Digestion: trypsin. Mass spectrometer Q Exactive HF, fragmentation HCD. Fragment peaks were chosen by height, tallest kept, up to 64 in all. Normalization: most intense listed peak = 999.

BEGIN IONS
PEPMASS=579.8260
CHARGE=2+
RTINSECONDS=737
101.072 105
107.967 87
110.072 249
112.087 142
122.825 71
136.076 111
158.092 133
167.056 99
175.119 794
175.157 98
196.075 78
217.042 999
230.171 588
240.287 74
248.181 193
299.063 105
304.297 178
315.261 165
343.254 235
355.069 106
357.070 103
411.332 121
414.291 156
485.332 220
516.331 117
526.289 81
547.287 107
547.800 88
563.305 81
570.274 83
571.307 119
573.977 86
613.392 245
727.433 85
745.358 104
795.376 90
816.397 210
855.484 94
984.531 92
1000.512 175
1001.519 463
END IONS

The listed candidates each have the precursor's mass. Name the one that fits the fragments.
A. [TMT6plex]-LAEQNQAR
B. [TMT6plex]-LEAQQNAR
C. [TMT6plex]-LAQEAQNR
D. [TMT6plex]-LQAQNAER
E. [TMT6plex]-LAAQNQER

E

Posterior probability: 0.99
Ion assignments: 101.072: immonium Q; 112.087: immonium R-NH3; 158.092: y1-NH3; 175.119: y1; 230.171: whole tag; 315.261: a1; 343.254: b1; 414.291: b2; 485.332: b3; 571.307: precursor-NH3++; 613.392: b4; 727.433: b5; 745.358: y6; 816.397: y7; 855.484: b6; 984.531: b7